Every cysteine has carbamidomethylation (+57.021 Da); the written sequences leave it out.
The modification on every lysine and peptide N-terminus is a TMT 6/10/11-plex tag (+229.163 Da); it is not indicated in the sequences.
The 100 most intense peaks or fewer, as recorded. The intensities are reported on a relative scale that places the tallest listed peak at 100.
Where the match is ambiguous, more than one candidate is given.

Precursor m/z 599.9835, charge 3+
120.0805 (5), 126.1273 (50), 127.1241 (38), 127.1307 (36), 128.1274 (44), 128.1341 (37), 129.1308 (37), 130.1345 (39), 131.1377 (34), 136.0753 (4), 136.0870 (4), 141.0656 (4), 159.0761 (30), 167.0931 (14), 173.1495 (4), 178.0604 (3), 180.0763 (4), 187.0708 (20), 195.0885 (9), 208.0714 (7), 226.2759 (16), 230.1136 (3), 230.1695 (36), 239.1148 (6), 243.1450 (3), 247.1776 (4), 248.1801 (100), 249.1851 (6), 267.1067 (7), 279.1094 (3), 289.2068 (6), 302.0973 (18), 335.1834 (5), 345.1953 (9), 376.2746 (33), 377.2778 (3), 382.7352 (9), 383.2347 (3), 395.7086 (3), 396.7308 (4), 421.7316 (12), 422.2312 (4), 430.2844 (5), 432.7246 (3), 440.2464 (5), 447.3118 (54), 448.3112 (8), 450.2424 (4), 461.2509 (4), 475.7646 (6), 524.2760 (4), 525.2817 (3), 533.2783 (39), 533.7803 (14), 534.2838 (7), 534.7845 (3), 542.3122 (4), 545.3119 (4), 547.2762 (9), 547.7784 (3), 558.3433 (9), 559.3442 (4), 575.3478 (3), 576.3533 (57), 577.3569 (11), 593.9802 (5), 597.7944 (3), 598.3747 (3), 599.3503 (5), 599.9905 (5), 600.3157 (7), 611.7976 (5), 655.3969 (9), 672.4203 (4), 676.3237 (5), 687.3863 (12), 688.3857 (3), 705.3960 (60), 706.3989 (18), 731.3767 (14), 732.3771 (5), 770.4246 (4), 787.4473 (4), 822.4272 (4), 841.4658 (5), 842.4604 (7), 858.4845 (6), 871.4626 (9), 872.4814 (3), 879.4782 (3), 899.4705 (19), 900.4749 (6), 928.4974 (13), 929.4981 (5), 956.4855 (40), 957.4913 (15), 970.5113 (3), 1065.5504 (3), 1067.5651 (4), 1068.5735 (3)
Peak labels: 126.1273 is reporter, 127.1241 is reporter, 127.1307 is reporter, 128.1274 is reporter, 128.1341 is reporter, 129.1308 is reporter, 130.1345 is reporter, 131.1377 is reporter, 159.0761 is internal AD-28, 167.0931 is internal GH-28, 187.0708 is internal AD, 195.0885 is internal GH, 230.1695 is cleaved tag, 239.1148 is internal HE-28, 267.1067 is internal HE, 345.1953 is b1, 376.2746 is y1, 377.2778 is y1 M+1, 421.7316 is y5^2, 422.2312 is y5^2 M+1, 430.2844 is y2-17, 447.3118 is y2, 448.3112 is y2 M+1, 450.2424 is y6^2, 547.2762 is b9^2, 547.7784 is b9^2 M+1, 558.3433 is y3-18, 559.3442 is y3-18 M+1, 576.3533 is y3, 577.3569 is y3 M+1, 593.9802 is precursor-18^3, 611.7976 is b10^2, 676.3237 is b11^2, 687.3863 is y4-18, 688.3857 is y4-18 M+1, 705.3960 is y4, 706.3989 is y4 M+1, 731.3767 is b5, 732.3771 is b5 M+1, 842.4604 is y5, 899.4705 is b7, 900.4749 is b7 M+1, 928.4974 is a8, 929.4981 is a8 M+1, 956.4855 is b8, 957.4913 is b8 M+1, 970.5113 is y7, 1067.5651 is y8, 1068.5735 is y8 M+1
Matches:
- DADLSPAGHEEAK | 0.99
Modified residues: only the fixed ones
Calculated monoisotopic mass: 1796.9310 Da
Error: -1.3 ppm
Explained intensity: 70%
Cleavages seen: 9 of 12
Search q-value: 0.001
Observed mass: 1796.929 Da
Order taken from the database: A2-S5

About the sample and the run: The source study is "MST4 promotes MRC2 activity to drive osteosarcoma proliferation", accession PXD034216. The sample is from Homo sapiens. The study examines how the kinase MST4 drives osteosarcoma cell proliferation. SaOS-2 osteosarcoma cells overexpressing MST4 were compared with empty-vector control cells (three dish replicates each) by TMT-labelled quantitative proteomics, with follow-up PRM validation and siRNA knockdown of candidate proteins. Conditions of this sample: strain: SaOS-2; material: osteosarcoma cells; tmt mix: MST4 overexpression and empty vector control, three replicates each. Digestion was done with trypsin. The instrument in this experiment was Orbitrap Fusion; ions were fragmented by HCD.